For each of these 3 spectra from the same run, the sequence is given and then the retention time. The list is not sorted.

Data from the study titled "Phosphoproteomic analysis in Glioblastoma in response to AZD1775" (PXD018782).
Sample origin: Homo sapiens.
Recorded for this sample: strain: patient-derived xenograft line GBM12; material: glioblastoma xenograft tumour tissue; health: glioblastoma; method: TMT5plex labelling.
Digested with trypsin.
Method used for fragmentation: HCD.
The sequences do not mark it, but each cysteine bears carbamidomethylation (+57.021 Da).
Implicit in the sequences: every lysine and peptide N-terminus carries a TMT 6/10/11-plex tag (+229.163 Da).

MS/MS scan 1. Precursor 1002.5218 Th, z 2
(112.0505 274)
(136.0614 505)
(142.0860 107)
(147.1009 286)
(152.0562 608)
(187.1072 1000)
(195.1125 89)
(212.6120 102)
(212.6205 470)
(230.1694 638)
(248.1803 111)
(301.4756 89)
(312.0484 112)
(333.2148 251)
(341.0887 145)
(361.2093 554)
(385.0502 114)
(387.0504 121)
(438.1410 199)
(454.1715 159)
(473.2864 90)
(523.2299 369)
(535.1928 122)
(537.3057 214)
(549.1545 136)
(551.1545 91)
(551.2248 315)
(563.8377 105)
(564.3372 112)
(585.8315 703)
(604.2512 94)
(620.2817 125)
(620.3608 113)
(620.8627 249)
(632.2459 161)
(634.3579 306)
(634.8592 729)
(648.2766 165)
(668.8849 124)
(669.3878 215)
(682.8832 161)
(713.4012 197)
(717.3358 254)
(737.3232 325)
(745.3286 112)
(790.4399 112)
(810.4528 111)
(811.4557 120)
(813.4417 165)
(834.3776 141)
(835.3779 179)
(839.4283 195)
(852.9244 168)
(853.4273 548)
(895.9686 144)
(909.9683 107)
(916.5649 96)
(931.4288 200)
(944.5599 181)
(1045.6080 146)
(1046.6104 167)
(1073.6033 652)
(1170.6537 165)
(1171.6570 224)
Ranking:
1. MPEKEPPPPY[Phospho]LPA: confident, 99%
Assigned peaks: 187.1072 is y2, 737.3232 is y6, 834.3776 is y7, 931.4288 is y8, 361.2093 is b1, 944.5599 is b4, 1073.6033 is b5, 1170.6537 is b6, 585.8315 is b6++, 634.3579 is b7++, 682.8832 is b8++, 852.9244 is b10++, 333.2148 is a1, 916.5649 is a4, 1045.6080 is a5, 438.1410 is internal PPY[Phospho], 454.1715 is internal PY[Phospho]L, 535.1928 is internal PPPY[Phospho], 551.2248 is internal PPY[Phospho]L, 632.2459 is internal PPPPY[Phospho], 648.2766 is internal PPPY[Phospho]L, 713.4012 is internal PEKE, 745.3286 is internal PPPPY[Phospho]L, 810.4528 is internal PEKEP, 230.1694 is tag ion, 1046.6104 is a5 isotope, 1171.6570 is b6 isotope
tR = 66.4 min

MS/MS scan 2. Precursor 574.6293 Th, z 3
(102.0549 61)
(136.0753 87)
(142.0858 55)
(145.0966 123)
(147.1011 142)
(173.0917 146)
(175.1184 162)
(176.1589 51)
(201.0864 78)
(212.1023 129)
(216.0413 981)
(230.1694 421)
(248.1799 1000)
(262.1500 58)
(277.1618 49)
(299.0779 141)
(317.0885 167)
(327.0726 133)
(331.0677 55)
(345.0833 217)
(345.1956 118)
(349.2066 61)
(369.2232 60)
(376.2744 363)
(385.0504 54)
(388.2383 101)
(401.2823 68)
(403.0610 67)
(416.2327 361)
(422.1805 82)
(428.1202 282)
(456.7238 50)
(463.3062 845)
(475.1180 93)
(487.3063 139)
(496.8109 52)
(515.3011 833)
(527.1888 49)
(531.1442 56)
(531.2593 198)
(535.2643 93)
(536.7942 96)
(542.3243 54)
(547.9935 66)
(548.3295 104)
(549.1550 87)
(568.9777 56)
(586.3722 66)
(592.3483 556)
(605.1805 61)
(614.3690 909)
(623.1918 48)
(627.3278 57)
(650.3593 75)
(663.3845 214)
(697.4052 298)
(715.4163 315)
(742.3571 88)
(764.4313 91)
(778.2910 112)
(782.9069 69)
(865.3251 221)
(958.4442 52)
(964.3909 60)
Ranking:
1. DAVVTY[Phospho]TAESK: confident, 98%
Assigned peaks: 376.2744 is y1, 463.3062 is y2, 592.3483 is y3, 663.3845 is y4, 764.4313 is y5, 345.1956 is b1, 416.2327 is b2, 515.3011 is b3, 614.3690 is b4, 715.4163 is b5, 958.4442 is b6, 697.4052 is b5-H2O, 388.2383 is a2, 487.3063 is a3, 586.3722 is a4, 145.0966 is internal TA-CO, 173.0917 is internal TA, 201.0864 is internal AE, 317.0885 is internal TY[Phospho]-CO, 327.0726 is internal TY[Phospho]-H2O, 345.0833 is internal TY[Phospho], 102.0549 is immonium E, 136.0753 is immonium Y, 216.0413 is immonium Y(ph), 230.1694 is tag ion
tR = 47.2 min

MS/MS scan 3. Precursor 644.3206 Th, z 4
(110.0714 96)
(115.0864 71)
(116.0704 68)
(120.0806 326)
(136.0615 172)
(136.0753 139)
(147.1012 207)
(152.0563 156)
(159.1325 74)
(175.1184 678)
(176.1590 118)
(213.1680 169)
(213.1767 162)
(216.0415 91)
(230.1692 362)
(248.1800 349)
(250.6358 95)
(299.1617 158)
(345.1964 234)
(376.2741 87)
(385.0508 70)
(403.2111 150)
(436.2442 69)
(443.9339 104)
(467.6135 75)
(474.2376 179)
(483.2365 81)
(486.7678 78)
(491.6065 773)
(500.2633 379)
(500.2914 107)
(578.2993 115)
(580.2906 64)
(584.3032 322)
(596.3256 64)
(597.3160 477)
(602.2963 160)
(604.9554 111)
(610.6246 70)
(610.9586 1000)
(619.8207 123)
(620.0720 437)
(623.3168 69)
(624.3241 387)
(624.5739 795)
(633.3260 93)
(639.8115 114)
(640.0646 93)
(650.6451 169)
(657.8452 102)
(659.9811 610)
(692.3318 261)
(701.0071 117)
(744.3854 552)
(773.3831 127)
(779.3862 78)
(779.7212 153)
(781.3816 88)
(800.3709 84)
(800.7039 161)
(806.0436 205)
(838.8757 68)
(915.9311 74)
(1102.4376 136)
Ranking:
1. DEAGLREKDY[Phospho]DFPPPMR: probable, 90%
Assigned peaks: 175.1184 is y1, 403.2111 is y3, 500.2633 is y4, 250.6358 is y4++, 597.3160 is y5, 299.1617 is y5++, 744.3854 is y6, 1102.4376 is y8, 701.0071 is y15+++, 345.1964 is b1, 474.2376 is b2, 602.2963 is b4, 436.2442 is b6++, 491.6065 is b9+++, 915.9311 is b11++, 610.9586 is b11+++, 659.9811 is b12+++, 692.3318 is b13+++, 483.2365 is y4-NH3, 580.2906 is y5-NH3, 619.8207 is precursor-H3PO4++++, 639.8115 is precursor-H2O++++, 640.0646 is precursor-NH3++++, 120.0806 is immonium F, 136.0753 is immonium Y, 216.0415 is immonium Y(ph), 230.1692 is tag ion
tR = 62.2 min